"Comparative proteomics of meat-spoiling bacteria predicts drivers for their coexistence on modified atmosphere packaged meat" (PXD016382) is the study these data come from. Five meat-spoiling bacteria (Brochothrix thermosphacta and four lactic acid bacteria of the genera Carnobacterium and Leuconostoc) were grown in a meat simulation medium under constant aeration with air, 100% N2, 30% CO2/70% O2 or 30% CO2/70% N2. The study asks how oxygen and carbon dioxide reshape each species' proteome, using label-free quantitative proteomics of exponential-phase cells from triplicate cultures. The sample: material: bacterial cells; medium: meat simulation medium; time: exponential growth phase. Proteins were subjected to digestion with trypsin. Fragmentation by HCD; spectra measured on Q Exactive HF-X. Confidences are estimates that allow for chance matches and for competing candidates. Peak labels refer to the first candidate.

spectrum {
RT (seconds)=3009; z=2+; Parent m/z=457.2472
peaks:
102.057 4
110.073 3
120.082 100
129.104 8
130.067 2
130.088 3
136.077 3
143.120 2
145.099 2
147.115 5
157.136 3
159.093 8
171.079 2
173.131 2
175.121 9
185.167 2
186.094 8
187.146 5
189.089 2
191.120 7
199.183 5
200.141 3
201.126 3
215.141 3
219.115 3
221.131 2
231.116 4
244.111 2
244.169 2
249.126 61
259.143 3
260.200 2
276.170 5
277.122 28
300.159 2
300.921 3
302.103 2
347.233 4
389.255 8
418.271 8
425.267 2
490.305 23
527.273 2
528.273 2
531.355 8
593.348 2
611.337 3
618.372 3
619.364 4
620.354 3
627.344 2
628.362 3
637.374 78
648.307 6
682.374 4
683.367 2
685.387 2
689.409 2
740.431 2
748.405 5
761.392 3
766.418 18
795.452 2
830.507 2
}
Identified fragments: 175.121: y(1) +R; 276.170: y(2) +T; 389.255: y(3) +L; 490.305: y(4) +T; 637.374: y(5) +F; 766.418: y(6) +E; 277.122: b(2) +FE; 259.143: y(2)-NH3; 619.364: y(5)-H2O; 748.405: y(6)-H2O; 249.126: a(2); 187.146: TL-CO internal; 215.141: TL internal; 102.057: imm E; 120.082: imm F
Peptide call: FEFTLTR [confident]
Modified residues: none | Calculated mass: 912.4705 Da | Precursor error: +10.2 ppm | Intensity explained: 69% | Observed mass: 912.480 Da